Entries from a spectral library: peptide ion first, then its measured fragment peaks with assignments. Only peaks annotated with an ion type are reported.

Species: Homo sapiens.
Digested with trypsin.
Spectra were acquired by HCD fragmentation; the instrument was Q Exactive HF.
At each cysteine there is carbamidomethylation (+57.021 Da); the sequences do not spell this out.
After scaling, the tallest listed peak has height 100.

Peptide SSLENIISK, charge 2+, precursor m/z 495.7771
84.045 20 imm E-H2O
84.081 25 imm K-NH3
86.097 100 imm L/I
87.056 3 imm N
102.055 17 imm E
129.103 19 y1-H2O
130.086 10 y1-NH3
147.077 12 a2
147.113 18 y1
175.071 5 b2
216.136 2 y2-H2O
234.145 9 y2
270.146 1 b3-H2O
347.229 4 y3
357.176 7 int LEN
470.261 2 int LENI
574.357 4 y5
703.400 6 y6
Estimated probability: 0.95

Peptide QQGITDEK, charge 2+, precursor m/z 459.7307
74.061 6 imm T
84.045 96 imm E-H2O
84.082 100 imm K-NH3
86.097 69 imm L/I
101.072 48 a1
101.108 5 imm K
102.056 21 imm E
129.103 77 y1-H2O
130.087 45 y1-NH3
143.119 43 int GI-CO
147.113 77 y1
171.113 9 int GI
217.083 9 int TD
239.115 27 b2-H2O
240.098 39 b2-NH3
258.146 97 y2-H2O
276.156 89 y2
296.137 7 b3-H2O
297.119 31 b3-NH3
346.127 6 int TDE
391.185 22 y3
450.728 17 p-H2O++
492.230 67 y4
625.295 28 b6-H2O
662.338 31 y6
Estimated probability: 0.99

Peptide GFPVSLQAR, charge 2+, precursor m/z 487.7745
70.066 75 imm P
72.081 22 imm V
84.045 5 imm Q-NH3
86.097 43 imm L/I
101.071 9 imm Q
120.081 42 imm F
169.134 71 int PV-CO
173.129 47 int SL-CO
175.119 16 y1
177.102 36 a2
197.129 22 int PV
201.123 12 int SL
205.097 5 b2
246.155 3 y2
284.161 7 int PVS
374.216 4 y3
376.725 4 y7-H2O++
385.728 12 y7++
574.331 100 y5
673.401 36 y6
770.453 30 y7
Estimated probability: 0.99

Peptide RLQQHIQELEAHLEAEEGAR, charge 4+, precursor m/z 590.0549
175.119 27 y1
303.176 48 y3
332.185 26 b5++
526.308 22 b4
561.263 20 y5
629.327 16 b10-H2O++
632.298 75 y6
638.344 56 b10++
645.364 61 b5-H2O
646.350 65 b5-NH3
663.365 68 b5
673.861 69 b11++
758.453 56 b6-H2O
761.345 100 y7
782.862 42 y14-NH3++
874.430 72 y8
887.491 97 b7-NH3
1011.473 16 y9
Estimated probability: 0.99